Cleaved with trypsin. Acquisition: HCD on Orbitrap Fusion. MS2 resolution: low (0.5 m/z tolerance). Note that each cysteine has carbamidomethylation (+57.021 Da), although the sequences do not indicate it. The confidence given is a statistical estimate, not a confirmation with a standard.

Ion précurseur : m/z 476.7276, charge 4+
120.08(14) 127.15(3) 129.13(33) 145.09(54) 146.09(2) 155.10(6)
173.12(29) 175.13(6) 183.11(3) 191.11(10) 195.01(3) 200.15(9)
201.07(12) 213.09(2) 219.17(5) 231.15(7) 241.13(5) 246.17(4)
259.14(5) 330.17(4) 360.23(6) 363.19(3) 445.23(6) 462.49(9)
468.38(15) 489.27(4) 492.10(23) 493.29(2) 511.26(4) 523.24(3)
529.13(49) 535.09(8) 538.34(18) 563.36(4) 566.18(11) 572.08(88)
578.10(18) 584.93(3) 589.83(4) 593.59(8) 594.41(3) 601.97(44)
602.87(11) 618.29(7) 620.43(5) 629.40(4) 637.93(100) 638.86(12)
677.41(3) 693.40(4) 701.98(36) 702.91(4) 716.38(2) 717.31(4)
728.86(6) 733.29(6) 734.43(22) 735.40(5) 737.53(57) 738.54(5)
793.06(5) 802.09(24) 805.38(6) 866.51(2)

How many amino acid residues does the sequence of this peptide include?
Residue count: 16.

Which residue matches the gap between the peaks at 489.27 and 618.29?
Gap 129.02: glutamate (E), residue mass 129.04.

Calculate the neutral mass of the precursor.
Subtract 1.00728 from the m/z and multiply the result by 4: 1902.881 Da.

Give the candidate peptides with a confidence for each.
TAEEAKAQWRDEENAR
Confidence in the match: 0.99

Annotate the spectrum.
{"y10^2": 637.93, "y12^2": 737.53, "a2": 145.09, "y15^3 or y9^2": 601.97, "y11^2": 701.98, "b2": 173.12, "y13^2": 802.09, "y12^3": 492.10, "y14^3 or b10-NH3^2": 578.10, "y8^2": 538.34, "y11^3": 468.38, "y13^3": 535.09, "y5": 618.29, "y1": 175.13, "y3": 360.23, "y6": 733.29, "b2-H2O": 155.10, "y2": 246.17, "y4": 489.27, "y14^2": 866.51}

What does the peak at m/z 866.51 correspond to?
For m/z 866.51, the assignment is y14^2: the last 14 residues (EEAKAQWRDEENAR), charge 2+.

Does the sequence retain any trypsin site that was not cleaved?
2 missed: after K6 and R10.